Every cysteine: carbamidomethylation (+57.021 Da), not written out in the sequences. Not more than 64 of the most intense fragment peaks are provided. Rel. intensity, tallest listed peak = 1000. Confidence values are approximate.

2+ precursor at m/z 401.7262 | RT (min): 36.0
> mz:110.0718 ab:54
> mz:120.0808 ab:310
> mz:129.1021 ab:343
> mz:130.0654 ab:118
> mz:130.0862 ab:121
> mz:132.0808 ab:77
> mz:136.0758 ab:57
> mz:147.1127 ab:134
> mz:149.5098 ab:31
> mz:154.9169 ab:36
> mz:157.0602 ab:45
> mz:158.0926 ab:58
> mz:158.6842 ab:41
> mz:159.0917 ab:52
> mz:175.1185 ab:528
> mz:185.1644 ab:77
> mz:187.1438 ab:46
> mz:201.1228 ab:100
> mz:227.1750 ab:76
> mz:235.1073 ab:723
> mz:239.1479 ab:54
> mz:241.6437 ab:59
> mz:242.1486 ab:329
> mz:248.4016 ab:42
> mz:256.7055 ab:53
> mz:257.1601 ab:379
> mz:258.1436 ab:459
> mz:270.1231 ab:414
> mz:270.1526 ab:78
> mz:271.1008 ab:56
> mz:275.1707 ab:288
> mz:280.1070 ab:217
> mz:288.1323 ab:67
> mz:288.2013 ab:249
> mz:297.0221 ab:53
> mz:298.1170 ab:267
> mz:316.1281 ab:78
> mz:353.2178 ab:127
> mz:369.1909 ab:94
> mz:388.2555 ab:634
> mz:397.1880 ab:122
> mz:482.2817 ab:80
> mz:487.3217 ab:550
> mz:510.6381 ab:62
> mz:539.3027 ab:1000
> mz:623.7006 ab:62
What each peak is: y1 +K = 147.11; y2 +Q = 275.17; y3 +I = 388.26; y4 +V = 487.32; b2 +EW = 316.13; y1-H2O = 129.10; y1-NH3 = 130.09; y2-H2O = 257.16; y2-NH3 = 258.14; b2-H2O = 298.12; b3-H2O = 397.19; a2 = 288.13; imm. W = 159.09
First choice: EWVIQK
Confidence in the match: 0.95
Formula: C38H59N9O10
Monoisotopic mass: 801.4385 Da
Error: -0.8 ppm
Intensity explained: 39%
Taxon: Homo sapiens
Observed mass: 801.438 Da
Order not shown by the fragments: E1-W2

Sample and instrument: Source species: Homo sapiens. Proteolytic enzyme: trypsin. Fragment ions were generated by HCD.